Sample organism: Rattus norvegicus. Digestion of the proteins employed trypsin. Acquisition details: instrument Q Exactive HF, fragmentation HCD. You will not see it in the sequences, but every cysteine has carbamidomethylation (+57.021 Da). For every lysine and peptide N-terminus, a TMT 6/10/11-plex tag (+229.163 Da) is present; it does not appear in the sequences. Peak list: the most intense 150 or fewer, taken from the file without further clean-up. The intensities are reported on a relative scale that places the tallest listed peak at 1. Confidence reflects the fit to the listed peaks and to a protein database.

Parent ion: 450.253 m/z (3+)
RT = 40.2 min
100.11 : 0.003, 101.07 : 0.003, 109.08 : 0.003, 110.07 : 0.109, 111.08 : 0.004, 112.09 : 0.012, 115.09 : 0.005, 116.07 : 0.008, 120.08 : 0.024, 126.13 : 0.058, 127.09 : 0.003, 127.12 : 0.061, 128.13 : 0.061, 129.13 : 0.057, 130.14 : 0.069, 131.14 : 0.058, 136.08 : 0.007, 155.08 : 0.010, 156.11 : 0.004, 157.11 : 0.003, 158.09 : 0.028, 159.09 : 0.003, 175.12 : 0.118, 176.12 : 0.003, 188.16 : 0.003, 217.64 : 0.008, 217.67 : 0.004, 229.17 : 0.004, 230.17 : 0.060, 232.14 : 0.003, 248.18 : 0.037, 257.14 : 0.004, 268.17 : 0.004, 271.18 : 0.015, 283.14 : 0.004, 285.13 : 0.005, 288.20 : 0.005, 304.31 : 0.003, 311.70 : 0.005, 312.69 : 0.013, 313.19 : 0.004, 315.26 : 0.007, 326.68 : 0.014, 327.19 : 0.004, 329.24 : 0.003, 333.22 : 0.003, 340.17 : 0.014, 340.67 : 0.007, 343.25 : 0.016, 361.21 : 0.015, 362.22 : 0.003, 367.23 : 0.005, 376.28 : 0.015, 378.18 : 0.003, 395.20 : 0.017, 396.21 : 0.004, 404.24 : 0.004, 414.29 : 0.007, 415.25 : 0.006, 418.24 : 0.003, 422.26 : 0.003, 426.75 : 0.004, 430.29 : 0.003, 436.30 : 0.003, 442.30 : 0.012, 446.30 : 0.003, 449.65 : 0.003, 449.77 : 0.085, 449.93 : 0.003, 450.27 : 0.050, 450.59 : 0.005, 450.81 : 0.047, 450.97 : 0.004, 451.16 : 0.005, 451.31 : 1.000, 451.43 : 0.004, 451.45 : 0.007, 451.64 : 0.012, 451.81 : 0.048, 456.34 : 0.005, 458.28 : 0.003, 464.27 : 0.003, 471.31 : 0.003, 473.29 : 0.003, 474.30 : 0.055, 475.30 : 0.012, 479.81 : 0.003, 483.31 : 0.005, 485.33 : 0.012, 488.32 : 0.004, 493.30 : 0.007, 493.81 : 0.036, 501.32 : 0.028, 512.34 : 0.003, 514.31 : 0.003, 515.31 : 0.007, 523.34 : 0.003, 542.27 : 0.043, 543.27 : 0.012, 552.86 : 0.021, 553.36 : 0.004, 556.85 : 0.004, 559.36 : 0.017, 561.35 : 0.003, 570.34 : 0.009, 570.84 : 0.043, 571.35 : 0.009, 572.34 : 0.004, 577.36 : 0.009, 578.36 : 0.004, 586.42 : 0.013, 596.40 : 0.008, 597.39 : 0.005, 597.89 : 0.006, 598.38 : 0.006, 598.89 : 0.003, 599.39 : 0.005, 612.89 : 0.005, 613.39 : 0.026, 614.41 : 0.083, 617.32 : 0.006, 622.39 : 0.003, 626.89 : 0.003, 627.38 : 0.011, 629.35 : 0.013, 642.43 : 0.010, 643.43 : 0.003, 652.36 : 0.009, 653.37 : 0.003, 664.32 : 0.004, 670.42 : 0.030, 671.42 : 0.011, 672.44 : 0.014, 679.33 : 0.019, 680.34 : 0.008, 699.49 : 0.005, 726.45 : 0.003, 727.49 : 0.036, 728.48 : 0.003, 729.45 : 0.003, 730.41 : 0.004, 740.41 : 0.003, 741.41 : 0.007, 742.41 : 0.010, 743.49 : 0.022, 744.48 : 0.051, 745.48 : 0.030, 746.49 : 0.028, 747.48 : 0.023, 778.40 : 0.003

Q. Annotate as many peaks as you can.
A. 110.07 (imm. H) | 111.08 (imm. H M+1) | 112.09 (imm. R-NH3) | 120.08 (imm. F) | 126.13 (reporter ion) | 127.12 (reporter ion) | 128.13 (reporter ion) | 129.13 (reporter ion) | 130.14 (reporter ion) | 131.14 (reporter ion) | 136.08 (imm. Y) | 157.11 (y1-H2O) | 158.09 (y1-NH3) | 175.12 (y1) | 176.12 (y1 M+1) | 230.17 (intact tag) | 232.14 (y2) | 333.22 (a1) | 340.17 (y5 2+) | 340.67 (y5 2+ M+1) | 361.21 (b1) | 362.22 (b1 M+1) | 378.18 (y3-NH3) | 395.20 (y3) | 396.21 (y3 M+1) | 404.24 (b5 2+) | 446.30 (a2) | 474.30 (b2) | 475.30 (b2 M+1) | 542.27 (y4) | 543.27 (y4 M+1) | 571.35 (b3) | 642.43 (a4) | 643.43 (a4 M+1) | 670.42 (b4) | 671.42 (b4 M+1) | 679.33 (y5) | 680.34 (y5 M+1) | 778.40 (y6)

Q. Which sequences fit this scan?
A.
1) MLPVHFYGR (0.99)

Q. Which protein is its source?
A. Glycogen phosphorylase, brain form (Pygb, P53534), residues 198 to 206 (other genes whose proteins hold it: 1).